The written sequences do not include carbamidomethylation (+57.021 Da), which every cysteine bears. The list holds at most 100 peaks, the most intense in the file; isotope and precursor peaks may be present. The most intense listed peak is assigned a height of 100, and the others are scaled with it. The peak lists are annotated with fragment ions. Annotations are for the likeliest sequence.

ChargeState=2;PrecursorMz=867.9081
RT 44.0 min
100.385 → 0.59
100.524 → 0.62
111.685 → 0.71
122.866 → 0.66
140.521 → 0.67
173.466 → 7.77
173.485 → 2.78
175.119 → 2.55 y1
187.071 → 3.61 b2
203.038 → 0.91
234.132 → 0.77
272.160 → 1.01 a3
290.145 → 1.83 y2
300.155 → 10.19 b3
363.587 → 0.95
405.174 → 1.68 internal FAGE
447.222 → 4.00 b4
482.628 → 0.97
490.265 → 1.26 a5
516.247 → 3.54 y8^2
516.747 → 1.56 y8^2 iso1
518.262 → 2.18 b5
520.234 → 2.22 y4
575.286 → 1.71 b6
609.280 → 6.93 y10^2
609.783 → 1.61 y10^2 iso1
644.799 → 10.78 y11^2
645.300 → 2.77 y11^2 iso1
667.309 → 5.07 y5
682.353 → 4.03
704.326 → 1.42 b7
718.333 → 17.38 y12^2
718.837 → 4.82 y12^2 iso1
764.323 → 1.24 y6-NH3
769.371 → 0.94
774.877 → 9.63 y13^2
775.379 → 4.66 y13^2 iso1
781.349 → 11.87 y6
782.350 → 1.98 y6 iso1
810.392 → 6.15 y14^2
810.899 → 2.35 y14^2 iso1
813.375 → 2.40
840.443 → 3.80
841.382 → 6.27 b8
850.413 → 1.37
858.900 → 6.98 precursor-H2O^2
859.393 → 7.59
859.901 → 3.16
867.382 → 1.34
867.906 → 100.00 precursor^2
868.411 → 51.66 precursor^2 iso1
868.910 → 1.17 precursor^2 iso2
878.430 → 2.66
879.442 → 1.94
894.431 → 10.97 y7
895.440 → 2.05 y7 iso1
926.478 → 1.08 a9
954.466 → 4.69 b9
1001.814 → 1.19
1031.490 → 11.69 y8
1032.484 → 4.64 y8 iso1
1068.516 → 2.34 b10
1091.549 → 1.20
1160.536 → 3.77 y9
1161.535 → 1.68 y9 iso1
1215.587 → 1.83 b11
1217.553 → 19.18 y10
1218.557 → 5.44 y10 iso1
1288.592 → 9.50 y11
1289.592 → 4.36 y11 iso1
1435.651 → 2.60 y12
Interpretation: DALFAGEHINFTEDR
Conf.: almost certain
Modifications: none; Elemental formula: C76H111N21O26; Calculated mass: 1733.8009 Da; Backbone bonds with an ion: 13 of 14; Protein's organism: Schizosaccharomyces japonicus

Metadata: Sampled organism(s): Schizosaccharomyces japonicus. Enzymatic digestion was performed using trypsin. Fragmentation by HCD; spectra measured on Orbitrap Fusion.